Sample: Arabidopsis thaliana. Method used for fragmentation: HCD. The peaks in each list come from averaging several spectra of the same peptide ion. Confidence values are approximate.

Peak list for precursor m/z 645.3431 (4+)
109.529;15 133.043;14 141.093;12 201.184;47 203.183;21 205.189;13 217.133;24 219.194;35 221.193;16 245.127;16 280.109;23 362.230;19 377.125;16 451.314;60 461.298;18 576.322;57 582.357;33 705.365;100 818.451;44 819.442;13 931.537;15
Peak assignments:
C(cam) immonium 133.043
int. PF-CO 217.133
int. PF 245.127
b1 362.230
y1 451.314
b2 461.298
b3 576.322
y2 582.357
b4 705.365
b5 818.451
b5 M+1 819.442
b6 931.537
Candidates:
#1 [iTRAQ8plex]-GVDEIIC[Carbamidomethyl]FSVNDPFVMK[iTRAQ8plex] [almost certain]
Mods: an iTRAQ 8-plex tag on the N-terminus, carbamidomethylation on C7 and an iTRAQ 8-plex tag on K17 | Calculated mass: 2577.3432 Da | Bonds covered: 8 of 16 | Protein match: Peroxiredoxin-2B (PRXIIB, Q9XEX2) | Protein positions: 70-86 | Species: Arabidopsis thaliana | Order taken from the database: C7-V15